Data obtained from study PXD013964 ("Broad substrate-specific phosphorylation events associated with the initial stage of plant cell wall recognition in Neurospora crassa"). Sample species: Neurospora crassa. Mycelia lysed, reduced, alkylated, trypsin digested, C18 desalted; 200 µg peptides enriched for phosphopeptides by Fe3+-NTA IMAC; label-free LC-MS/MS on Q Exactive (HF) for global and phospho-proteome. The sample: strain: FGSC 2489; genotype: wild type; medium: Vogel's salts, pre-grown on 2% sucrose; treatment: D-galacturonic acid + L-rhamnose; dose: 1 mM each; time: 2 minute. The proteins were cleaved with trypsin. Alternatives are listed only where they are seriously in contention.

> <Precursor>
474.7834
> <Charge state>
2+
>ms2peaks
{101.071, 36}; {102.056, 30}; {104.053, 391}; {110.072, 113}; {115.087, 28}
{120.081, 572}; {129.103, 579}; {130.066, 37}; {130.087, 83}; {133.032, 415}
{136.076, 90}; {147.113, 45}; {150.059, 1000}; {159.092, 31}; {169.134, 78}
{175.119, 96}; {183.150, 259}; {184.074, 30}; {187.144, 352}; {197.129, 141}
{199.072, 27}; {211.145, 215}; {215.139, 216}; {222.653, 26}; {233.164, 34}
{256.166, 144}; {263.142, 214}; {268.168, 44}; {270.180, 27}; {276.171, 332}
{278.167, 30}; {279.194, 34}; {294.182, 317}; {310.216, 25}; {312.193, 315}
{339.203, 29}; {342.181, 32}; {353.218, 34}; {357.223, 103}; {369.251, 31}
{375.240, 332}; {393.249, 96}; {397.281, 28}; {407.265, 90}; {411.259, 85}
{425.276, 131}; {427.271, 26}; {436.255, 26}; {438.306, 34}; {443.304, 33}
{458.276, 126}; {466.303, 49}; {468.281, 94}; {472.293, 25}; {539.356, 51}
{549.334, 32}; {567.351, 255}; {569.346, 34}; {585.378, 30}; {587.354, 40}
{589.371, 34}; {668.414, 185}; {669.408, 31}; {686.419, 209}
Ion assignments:
y1 +M: 150.06
y2 +I: 263.14
b2 +FK: 276.17
b3 +V: 375.24
b4 +P: 472.29
b5 +I: 585.38
b6 +T: 686.42
b6-H2O: 668.41
internal-PIT-H2O: 294.18
internal-VPI: 310.22
internal-PIT: 312.19
internal-VPIT: 411.26
internal-PITI: 425.28
internal-KVPI: 438.31
imm. M: 104.05
imm. F: 120.08
Match: FKVPITIM, probability 98%
Elemental formula: C46H77N9O10S
Calculated mass: 947.5514 Da
Error: +0.9 ppm
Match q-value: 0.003
From protein: Pyruvate decarboxylase (cfp, P33287)
Residues: 460-467
Precursor neutral mass: 947.552 Da
Peptide ends: one end was not made by the enzyme
Residues the ladder does not order: F1-K2